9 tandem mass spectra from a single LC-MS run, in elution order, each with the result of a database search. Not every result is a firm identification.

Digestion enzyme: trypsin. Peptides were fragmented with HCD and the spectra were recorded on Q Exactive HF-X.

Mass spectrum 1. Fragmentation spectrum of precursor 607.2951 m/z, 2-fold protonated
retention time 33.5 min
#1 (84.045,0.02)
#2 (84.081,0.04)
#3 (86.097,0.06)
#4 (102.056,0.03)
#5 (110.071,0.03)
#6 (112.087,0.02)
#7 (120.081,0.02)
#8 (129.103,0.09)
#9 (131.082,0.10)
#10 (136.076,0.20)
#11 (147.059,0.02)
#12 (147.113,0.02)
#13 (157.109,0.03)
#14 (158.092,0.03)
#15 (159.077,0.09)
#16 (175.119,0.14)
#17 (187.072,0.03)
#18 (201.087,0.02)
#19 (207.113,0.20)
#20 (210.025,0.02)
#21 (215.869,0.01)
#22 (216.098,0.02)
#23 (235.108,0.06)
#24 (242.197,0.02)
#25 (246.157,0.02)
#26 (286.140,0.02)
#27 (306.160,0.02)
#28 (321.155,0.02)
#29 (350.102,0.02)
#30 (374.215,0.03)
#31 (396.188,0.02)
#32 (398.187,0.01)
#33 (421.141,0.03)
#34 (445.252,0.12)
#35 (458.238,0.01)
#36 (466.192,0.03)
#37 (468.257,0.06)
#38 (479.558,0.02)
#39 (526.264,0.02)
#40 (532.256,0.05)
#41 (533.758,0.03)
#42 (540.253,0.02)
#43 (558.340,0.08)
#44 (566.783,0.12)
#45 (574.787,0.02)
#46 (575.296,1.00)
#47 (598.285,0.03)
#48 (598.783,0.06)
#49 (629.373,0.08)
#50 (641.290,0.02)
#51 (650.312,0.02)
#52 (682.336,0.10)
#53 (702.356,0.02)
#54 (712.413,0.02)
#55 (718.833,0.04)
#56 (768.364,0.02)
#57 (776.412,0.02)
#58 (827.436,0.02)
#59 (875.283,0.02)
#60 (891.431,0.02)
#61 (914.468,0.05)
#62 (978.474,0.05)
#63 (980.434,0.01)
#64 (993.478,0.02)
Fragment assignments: 175.119 is y1 +R, 682.336 is y5, 532.256 is b4, 702.356 is b6 +LG, 157.109 is y1-H2O, 158.092 is y1-NH3, 321.155 is y2-NH3, 993.478 is y8-CH4SO, 468.257 is b4-CH4SO, 242.197 is a2, 575.296 is precursor-CH4SO(2+), 598.285 is precursor-H2O(2+), 598.783 is precursor-NH3(2+), 86.097 is immonium L/I, 112.087 is immonium R-NH3, 136.076 is immonium Y
Rank 1: RLM(ox)DLGC(pam)YR
Reliability: 0.40

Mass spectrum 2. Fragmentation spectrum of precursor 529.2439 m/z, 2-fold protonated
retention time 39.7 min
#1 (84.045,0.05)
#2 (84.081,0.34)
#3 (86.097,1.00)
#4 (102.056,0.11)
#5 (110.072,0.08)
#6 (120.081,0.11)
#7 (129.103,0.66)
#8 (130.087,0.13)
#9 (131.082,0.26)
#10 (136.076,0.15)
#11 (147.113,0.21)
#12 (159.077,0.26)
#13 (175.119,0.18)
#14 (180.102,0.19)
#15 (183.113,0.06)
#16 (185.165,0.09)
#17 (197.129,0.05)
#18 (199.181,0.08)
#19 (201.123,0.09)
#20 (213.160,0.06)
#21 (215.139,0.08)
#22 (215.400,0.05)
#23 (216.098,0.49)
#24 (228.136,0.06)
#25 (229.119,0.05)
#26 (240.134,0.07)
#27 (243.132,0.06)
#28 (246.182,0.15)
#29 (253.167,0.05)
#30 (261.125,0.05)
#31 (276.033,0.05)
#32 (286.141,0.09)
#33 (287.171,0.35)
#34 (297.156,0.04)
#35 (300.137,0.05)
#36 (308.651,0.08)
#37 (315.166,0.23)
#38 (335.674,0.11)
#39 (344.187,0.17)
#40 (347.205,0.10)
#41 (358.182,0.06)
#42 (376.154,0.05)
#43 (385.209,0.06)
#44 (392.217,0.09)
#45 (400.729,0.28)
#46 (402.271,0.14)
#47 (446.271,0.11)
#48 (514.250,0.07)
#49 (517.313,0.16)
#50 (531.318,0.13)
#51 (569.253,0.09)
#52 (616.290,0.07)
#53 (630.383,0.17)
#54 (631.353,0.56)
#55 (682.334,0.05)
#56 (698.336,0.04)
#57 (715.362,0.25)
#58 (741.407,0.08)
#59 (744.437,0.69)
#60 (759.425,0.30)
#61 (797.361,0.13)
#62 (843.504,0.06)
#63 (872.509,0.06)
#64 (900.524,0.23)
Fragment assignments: 175.119 is y1 +R, 569.253 is y4 +GC(pam)Y, 682.334 is y5 +L, 797.361 is y6 +D, 261.125 is b2 +LM(ox), 376.154 is b3 +D, 197.129 is b2-CH4SO, 86.097 is immonium L/I, 136.076 is immonium Y
Rank 1: LM(ox)DLGC(pam)YR
Reliability: 0.50

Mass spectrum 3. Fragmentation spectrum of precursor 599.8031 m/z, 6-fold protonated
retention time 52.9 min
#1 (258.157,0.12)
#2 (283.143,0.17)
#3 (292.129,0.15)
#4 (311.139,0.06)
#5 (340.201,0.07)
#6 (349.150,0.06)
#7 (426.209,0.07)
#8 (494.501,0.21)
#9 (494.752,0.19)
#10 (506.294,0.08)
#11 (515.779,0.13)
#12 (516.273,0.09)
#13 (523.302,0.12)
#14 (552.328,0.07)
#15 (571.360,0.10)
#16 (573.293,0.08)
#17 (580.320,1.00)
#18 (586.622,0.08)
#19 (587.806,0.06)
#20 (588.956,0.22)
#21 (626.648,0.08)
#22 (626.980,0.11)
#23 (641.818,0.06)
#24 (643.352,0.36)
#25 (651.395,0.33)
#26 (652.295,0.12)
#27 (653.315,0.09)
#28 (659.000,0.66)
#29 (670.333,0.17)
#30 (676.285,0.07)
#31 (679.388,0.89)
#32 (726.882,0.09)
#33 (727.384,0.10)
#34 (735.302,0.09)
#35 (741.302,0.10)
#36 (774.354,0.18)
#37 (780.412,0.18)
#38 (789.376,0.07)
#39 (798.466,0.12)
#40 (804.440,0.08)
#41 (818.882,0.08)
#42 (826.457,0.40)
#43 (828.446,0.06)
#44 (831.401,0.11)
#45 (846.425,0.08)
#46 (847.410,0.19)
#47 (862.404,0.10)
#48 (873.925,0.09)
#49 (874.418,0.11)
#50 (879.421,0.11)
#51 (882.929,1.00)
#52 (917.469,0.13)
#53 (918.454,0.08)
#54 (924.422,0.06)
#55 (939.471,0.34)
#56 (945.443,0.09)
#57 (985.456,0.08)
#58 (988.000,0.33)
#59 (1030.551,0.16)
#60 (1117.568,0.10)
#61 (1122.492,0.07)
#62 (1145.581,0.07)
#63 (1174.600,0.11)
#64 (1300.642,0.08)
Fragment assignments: 643.352 is y6, 780.412 is y7 +H, 917.469 is y8 +H, 1030.551 is y9 +I, 515.779 is y9(2+), 1145.581 is y10 +D, 573.293 is y10(2+), 641.818 is y11(2+) +H, 670.333 is y12(2+) +G, 726.882 is y13(2+) +L, 847.410 is y16(2+) +N(-nh3)GS, 882.929 is y17(2+) +A, 588.956 is y17(3+), 939.471 is y18(2+) +I, 626.648 is y18(3+), 988.000 is y19(2+) +P, 659.000 is y19(3+), 258.157 is b2 +RT, 523.302 is b5 +PPA, 580.320 is b6 +G, 679.388 is b7 +V, 340.201 is b7(2+), 826.457 is b8 +F, 1174.600 is b11 +YQG, 587.806 is b11(2+), 873.925 is y17-H2O(2+), 874.418 is y17-NH3(2+), 552.328 is a6, 651.395 is a7, 798.466 is a8, 283.143 is int FY-CO, 292.129 is int YQ, 311.139 is int FY, 349.150 is int YQG, 426.209 is int PRGD, 626.980 is y18(3+) M+1, 727.384 is y13(2+) M+1
Rank 1: RTPPAGVFYQGWSATPIAN(-nh3)GSLGHDIHHPRGDAK
Reliability: 0.70

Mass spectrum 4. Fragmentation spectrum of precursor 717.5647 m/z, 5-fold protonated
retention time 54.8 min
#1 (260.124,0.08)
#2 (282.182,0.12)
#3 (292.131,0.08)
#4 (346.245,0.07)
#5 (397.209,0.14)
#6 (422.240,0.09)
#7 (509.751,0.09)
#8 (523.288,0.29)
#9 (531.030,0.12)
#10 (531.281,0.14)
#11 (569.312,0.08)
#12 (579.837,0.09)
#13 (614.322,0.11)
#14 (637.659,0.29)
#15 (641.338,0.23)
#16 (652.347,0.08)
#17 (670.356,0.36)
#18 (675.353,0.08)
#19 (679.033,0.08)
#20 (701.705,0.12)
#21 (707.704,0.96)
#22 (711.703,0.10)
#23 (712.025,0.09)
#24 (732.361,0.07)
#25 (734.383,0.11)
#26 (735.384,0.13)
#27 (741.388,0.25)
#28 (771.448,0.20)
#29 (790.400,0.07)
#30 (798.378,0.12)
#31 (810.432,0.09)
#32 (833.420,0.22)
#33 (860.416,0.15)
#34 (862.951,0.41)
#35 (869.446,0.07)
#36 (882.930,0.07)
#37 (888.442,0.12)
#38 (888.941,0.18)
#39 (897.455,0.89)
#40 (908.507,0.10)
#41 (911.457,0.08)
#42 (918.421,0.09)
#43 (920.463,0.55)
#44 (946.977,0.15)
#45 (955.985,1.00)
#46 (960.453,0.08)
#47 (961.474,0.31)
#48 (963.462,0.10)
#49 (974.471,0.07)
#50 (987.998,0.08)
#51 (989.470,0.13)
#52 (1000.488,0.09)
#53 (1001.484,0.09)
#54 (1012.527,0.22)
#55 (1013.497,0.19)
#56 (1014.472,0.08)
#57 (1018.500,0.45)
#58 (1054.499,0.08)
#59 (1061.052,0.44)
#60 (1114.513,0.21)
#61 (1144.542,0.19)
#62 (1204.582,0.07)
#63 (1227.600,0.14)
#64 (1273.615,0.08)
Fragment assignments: 346.245 is y3 +AKK, 771.448 is y7, 908.507 is y8 +H, 734.383 is y13(2+), 862.951 is y16(2+) +GSL, 920.463 is y17(2+) +N(deam), 955.985 is y18(2+) +A, 637.659 is y18(3+), 1012.527 is y19(2+) +I, 675.353 is y19(3+), 1061.052 is y20(2+) +P, 707.704 is y20(3+), 741.388 is y21(3+) +T, 523.288 is b6, 670.356 is b7 +F, 833.420 is b8 +Y, 961.474 is b9 +Q, 1018.500 is b10 +G, 1204.582 is b11 +W, 911.457 is y17-H2O(2+), 946.977 is y18-H2O(2+), 652.347 is b7-H2O, 1000.488 is b10-H2O, 260.124 is int SAT, 282.182 is int PIA, 292.131 is int YQ, 397.209 is int PIAN(deam), 422.240 is int PPAGV, 569.312 is int PPAGVF, 1001.484 is b10-H2O M+1
Rank 1: TPPAGVFYQGWSATPIAN(deam)GSLGHDIHHPRGDAKK
Reliability: 0.95
Modified residues: deamidation on N18
Elemental formula: C161H239N47O47

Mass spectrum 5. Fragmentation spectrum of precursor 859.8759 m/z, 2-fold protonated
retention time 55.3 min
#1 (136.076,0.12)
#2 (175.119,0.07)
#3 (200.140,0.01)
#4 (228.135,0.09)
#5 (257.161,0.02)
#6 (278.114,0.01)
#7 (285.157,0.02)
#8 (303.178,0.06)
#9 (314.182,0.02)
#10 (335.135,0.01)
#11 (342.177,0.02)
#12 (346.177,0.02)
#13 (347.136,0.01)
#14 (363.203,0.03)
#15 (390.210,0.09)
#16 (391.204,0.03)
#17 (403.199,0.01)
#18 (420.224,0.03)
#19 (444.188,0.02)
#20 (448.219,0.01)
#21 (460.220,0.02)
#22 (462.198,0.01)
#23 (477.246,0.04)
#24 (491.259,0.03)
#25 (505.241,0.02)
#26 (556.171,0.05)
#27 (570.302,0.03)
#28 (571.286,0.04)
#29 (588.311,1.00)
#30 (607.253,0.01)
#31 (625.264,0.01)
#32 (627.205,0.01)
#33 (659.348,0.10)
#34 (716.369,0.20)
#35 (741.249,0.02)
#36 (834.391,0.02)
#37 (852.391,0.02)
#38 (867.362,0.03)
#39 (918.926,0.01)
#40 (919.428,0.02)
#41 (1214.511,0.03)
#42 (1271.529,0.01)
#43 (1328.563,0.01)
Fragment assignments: 175.119 is y1 +R, 303.178 is y2 +Q, 390.210 is y3 +S, 491.259 is y4 +T, 588.311 is y5 +P, 659.348 is y6 +A, 716.369 is y7 +G, 867.362 is y8 +C(triox), 1214.511 is y11 +PSY, 1271.529 is y12 +G, 1328.563 is y13 +G, 228.135 is b3 +GGL, 448.219 is b5 +YG, 505.241 is b6 +G, 852.391 is b9 +PSY, 570.302 is y5-H2O, 571.286 is y5-NH3, 200.140 is a3, 420.224 is a5, 477.246 is a6, 278.114 is int YGG, 556.171 is int PSYC(triox)G, 627.205 is int PSYC(triox)GA, 136.076 is immonium Y
Rank 1: GGLYGGPSYC(triox)GAPTSQR
Reliability: 0.90
Modified residues: trioxidation on C10
Elemental formula: C71H107N21O27S

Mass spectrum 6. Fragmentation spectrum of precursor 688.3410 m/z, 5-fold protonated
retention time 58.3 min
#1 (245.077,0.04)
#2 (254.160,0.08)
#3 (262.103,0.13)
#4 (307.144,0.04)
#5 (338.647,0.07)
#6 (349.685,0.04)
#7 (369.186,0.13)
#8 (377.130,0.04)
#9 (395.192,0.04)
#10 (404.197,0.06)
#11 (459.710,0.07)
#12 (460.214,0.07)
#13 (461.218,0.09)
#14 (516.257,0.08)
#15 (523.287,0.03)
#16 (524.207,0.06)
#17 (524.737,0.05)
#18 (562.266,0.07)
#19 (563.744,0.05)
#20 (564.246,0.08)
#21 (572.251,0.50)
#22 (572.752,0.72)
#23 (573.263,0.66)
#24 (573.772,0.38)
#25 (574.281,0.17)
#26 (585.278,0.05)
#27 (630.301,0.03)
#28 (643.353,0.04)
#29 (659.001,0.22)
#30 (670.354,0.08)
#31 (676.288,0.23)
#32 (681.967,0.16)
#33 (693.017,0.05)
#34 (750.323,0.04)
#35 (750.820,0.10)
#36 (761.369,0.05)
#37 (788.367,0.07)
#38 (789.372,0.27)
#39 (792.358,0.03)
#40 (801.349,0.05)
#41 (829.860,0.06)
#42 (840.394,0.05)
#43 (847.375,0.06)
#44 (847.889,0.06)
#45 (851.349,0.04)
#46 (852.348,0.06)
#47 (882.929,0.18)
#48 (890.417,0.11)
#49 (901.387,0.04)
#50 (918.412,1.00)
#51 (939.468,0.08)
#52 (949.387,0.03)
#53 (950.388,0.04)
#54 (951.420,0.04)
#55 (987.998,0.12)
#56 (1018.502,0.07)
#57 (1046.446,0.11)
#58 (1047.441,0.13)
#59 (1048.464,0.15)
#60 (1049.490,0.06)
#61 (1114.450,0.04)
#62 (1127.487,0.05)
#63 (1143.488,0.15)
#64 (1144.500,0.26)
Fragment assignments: 643.353 is y6, 882.929 is y17(2+), 939.468 is y18(2+) +I, 987.998 is y19(2+) +P, 659.001 is y19(3+), 523.287 is b6, 670.354 is b7 +F, 1018.502 is b10 +YQG
Rank 1: TPPAGVFYQGWSATPIAN(-nh3)GSLGHDIHHPRGDAK
Reliability: 0.30

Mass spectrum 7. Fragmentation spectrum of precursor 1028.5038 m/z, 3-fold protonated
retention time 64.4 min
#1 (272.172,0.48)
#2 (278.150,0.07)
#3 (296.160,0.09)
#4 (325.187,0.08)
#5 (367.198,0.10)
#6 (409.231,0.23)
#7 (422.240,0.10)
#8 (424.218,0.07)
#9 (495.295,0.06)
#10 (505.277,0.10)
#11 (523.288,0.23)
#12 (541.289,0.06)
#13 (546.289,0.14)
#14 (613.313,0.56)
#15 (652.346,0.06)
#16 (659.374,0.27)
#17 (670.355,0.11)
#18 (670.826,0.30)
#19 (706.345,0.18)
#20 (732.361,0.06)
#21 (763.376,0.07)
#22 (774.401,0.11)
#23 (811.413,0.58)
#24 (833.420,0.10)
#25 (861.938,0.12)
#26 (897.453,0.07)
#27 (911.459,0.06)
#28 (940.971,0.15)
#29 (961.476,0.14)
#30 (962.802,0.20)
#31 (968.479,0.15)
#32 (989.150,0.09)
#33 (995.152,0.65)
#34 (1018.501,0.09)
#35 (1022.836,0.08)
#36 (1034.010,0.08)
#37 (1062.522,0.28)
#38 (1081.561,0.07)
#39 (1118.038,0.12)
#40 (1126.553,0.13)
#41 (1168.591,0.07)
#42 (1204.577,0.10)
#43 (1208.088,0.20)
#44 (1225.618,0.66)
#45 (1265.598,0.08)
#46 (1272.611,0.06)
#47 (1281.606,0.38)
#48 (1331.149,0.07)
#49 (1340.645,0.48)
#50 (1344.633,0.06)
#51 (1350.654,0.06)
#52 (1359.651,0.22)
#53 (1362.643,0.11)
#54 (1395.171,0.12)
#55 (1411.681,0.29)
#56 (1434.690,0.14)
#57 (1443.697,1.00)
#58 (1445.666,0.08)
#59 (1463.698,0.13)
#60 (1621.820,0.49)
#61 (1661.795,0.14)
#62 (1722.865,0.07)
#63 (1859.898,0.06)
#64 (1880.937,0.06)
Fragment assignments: 272.172 is y2 +PR, 409.231 is y3 +H, 546.289 is y4 +H, 659.374 is y5 +I, 774.401 is y6 +D, 911.459 is y7 +H, 968.479 is y8 +G, 1081.561 is y9 +L, 541.289 is y9(2+), 1168.591 is y10 +S, 1225.618 is y11 +G, 613.313 is y11(2+), 296.160 is b3 +TPP, 367.198 is b4 +A, 424.218 is b5 +G, 523.288 is b6 +V, 670.355 is b7 +F, 833.420 is b8 +Y, 961.476 is b9 +Q, 1018.501 is b10 +G, 1204.577 is b11 +W, 1362.643 is b13 +SA, 1463.698 is b14 +T, 1272.611 is y23-NH3(2+), 1350.654 is y25-NH3(2+), 1434.690 is y27-NH3(2+), 278.150 is b3-H2O, 505.277 is b6-H2O, 652.346 is b7-H2O, 1344.633 is b13-H2O, 495.295 is a6, 1022.836 is precursor-NH3(3+), 325.187 is int PAGV, 422.240 is int PPAGV
Rank 1: TPPAGVFYQGWSATPIANGSLGHDIHHPR
Reliability: 0.90
Modified residues: none
Elemental formula: C140H203N41O39

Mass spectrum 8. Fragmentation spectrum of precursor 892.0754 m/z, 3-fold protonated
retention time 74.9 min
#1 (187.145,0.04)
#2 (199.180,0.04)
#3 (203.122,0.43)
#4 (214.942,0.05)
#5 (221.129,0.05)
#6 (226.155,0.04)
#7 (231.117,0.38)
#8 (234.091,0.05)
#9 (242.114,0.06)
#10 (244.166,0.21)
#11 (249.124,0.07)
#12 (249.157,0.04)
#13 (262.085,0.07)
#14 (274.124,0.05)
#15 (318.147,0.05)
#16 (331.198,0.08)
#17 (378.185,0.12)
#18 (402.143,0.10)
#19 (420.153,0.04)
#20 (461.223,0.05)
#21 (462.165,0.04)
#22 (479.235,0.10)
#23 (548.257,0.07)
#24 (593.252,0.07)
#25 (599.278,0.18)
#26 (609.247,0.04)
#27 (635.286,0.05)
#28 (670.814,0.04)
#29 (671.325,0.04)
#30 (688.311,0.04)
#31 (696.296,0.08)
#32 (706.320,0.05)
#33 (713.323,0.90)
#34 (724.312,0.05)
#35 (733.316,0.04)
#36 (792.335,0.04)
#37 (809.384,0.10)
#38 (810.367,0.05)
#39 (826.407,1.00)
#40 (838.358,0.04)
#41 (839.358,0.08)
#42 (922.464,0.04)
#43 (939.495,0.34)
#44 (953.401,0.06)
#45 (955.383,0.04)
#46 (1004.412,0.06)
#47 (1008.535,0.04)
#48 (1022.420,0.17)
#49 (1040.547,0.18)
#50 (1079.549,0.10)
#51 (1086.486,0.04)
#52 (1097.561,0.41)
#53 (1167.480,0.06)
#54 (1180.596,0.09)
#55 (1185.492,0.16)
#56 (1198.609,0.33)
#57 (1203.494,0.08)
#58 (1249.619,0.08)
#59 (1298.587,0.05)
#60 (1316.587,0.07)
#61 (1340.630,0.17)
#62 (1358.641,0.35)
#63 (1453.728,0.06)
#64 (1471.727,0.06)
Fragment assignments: 244.166 is y2 +PK, 331.198 is y3 +S, 599.278 is y6 +N(-nh3)GN, 713.323 is y7 +N, 826.407 is y8 +L, 939.495 is y9 +L, 1040.547 is y10 +T, 1097.561 is y11 +G, 1198.609 is y12 +T, 1358.641 is y13 +C(cam), 1471.727 is y14 +I, 231.117 is b2 +MV, 378.185 is b3 +F, 479.235 is b4 +T, 839.358 is b8, 953.401 is b10 +GG, 1203.494 is b12 +SY, 1316.587 is b13 +I, 226.155 is y2-H2O, 696.296 is y7-NH3, 809.384 is y8-NH3, 922.464 is y9-NH3, 1079.549 is y11-H2O, 1180.596 is y12-H2O, 1340.630 is y13-H2O, 670.814 is y13-H2O(2+), 461.223 is b4-H2O, 548.257 is b5-H2O, 635.286 is b6-H2O, 706.320 is b7-H2O, 1022.420 is b11-H2O, 1185.492 is b12-H2O, 203.122 is a2, 221.129 is int FT-CO, 234.091 is int C(cam)T-CO, 249.124 is int FT, 262.085 is int C(cam)T, 274.124 is int IC(cam), 420.153 is int C(cam)TGT
Rank 1: MVFTSSADGGSYIC(cam)TGTLLNN(-nh3)GNSPK
Reliability: 0.35
Alternatives: MVFTSSADGGSYIC(cam)TGTLLNNGN(-nh3)SPK [0.35]
Too few site-determining ions to place the modification firmly.

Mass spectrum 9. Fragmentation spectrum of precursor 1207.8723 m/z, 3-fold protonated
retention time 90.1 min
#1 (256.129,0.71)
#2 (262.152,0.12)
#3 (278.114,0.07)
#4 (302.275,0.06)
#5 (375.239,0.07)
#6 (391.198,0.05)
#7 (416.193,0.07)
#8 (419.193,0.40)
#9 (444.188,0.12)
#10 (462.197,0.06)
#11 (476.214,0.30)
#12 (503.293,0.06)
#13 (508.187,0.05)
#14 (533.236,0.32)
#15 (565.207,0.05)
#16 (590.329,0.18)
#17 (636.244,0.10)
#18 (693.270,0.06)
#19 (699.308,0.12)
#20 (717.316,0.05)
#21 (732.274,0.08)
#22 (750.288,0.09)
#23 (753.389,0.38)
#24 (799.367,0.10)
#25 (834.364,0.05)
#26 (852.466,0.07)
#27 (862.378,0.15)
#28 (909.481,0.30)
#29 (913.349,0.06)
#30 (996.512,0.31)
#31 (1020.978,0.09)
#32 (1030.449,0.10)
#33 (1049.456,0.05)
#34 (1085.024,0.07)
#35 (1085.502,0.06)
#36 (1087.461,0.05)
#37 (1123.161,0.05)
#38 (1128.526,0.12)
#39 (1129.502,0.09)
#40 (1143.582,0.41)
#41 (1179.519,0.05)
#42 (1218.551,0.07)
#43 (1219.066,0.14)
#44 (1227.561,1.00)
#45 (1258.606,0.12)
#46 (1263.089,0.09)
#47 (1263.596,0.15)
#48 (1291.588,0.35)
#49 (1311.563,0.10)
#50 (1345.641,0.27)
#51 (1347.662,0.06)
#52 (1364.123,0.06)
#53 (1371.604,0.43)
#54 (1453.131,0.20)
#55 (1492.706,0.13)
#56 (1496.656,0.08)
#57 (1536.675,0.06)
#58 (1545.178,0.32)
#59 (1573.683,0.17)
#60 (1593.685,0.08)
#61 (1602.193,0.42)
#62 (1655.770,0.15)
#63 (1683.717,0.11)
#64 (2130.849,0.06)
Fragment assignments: 262.152 is y2 +SR, 375.239 is y3 +I, 503.293 is y4 +Q, 590.329 is y5 +S, 753.389 is y6 +Y, 852.466 is y7 +V, 909.481 is y8 +G, 996.512 is y9 +S, 1143.582 is y10 +F, 1258.606 is y11 +D, 1345.641 is y12 +S, 1492.706 is y13 +F, 1655.770 is y14 +Y, 1020.978 is y17(2+) +RND, 1085.024 is y18(2+) +Q, 1128.526 is y19(2+) +S, 1227.561 is y21(2+) +PT, 1263.089 is y22(2+) +A, 1291.588 is y23(2+) +G, 1371.604 is y24(2+) +C(cam), 1453.131 is y25(2+) +Y, 1496.656 is y26(2+) +S, 1545.178 is y27(2+) +P, 1573.683 is y28(2+) +G, 1602.193 is y29(2+) +G, 1683.717 is y30(2+) +Y, 256.129 is b3 +(fo)-GGL, 419.193 is b4 +Y, 476.214 is b5 +G, 533.236 is b6 +G, 717.316 is b8 +PS, 1218.551 is y21-H2O(2+), 1219.066 is y21-NH3(2+), 1536.675 is y27-NH3(2+), 1593.685 is y29-NH3(2+), 699.308 is b8-H2O, 862.378 is b9-H2O, 391.198 is a4, 278.114 is int YGG, 508.187 is int PSYC(cam), 565.207 is int PSYC(cam)G, 636.244 is int PSYC(cam)GA, 1263.596 is y22(2+) M+1
Rank 1: (fo)-GGLYGGPSYC(cam)GAPTSQRNDYFSDFSGVYSQISR
Reliability: 0.90
Modified residues: formylation on the N-terminus and carbamidomethylation on C10
Elemental formula: C158H225N43O54S